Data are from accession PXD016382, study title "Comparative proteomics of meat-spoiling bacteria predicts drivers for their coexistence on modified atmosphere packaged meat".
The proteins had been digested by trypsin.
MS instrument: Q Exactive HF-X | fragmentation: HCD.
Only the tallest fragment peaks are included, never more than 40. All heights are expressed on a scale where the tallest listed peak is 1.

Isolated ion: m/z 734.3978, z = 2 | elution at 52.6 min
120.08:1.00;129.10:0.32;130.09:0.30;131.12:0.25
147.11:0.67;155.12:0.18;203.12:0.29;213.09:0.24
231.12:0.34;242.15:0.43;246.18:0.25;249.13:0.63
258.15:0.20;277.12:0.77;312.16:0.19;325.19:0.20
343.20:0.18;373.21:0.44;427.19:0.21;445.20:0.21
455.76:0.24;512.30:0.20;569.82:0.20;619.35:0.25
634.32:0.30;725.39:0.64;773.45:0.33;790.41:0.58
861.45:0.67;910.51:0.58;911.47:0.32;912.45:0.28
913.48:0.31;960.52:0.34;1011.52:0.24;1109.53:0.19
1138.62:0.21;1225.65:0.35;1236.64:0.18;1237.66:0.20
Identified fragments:
129.10,y1-18
130.09,y1-17
147.11,y1
213.09,b2-18
246.18,y2
312.16,b3-18
427.19,b4-18
445.20,b4
455.76,y8^2
512.30,y9^2
569.82,y10^2
619.35,y11^2
725.39,precursor-18^2
773.45,y7
910.51,y8
1109.53,b10
1138.62,y10
Plausible peptides:
* ETVDIHDLGELVK: 99%
Molecular formula: C64H106N16O23 | Monoisotopic mass: 1466.7617 Da | Explained intensity: 37% | Backbone bonds with an ion: 8 of 12 | Observed mass: 1466.781 Da
Probable second peptide in the scan: VMFEVAGVSEATAR (2+), giving b2 231.12, y6 634.32, y8 790.41, y9 861.45, y10 960.52, y12 1236.64